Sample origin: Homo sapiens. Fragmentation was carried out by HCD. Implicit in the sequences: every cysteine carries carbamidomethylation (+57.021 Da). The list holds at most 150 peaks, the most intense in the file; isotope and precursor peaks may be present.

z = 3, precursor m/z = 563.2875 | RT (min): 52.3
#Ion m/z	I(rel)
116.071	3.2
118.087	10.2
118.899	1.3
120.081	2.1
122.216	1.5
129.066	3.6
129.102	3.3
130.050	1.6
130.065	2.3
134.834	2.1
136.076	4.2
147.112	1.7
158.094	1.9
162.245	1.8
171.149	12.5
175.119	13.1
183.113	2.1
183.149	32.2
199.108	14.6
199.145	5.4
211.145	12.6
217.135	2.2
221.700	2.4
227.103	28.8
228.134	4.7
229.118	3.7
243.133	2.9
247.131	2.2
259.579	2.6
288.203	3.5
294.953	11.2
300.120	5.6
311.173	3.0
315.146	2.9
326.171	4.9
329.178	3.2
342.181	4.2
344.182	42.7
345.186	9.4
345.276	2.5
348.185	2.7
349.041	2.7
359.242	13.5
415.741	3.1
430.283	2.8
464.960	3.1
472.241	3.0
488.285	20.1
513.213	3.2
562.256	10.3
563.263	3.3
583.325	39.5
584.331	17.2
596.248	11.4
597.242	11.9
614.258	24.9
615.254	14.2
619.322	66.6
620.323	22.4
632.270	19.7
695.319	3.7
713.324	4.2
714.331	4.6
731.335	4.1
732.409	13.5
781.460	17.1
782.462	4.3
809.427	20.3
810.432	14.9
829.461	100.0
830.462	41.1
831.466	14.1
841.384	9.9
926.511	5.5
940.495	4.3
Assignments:
* 158.09 = y1-NH3
* 175.12 = y1
* 183.15 = internal-PI-CO
* 211.15 = internal-PI
* 228.13 = internal-VQ
* 288.20 = y2
* 315.15 = b2
* 359.24 = y3
* 488.29 = y4
* 513.21 = b4-H2O
* 614.26 = b5-H2O
* 619.32 = y5
* 620.32 = y5 13C
* 632.27 = b5
* 713.32 = b6-H2O
* 731.34 = b6
* 732.41 = y6
* 829.46 = y7
* 830.46 = y7 13C
* 831.47 = y7 13C2
* 841.38 = b7-H2O
* 940.50 = y8-NH3
Proposed sequence: QWSETVQPIMEALR
Match probability: 99%
Molecular formula: C74H118N20O23S
Theoretical neutral mass: 1686.8399 Da
Explained intensity: 52%
Bond coverage: 10 of 13
Protein: COP9 signalosome complex subunit 8 (COPS8, Q99627)
Residues: 97-110
Organism: Homo sapiens
Neutral mass: 1686.841 Da
Order not fixed by the main ion series: Q1-W2, S3-T5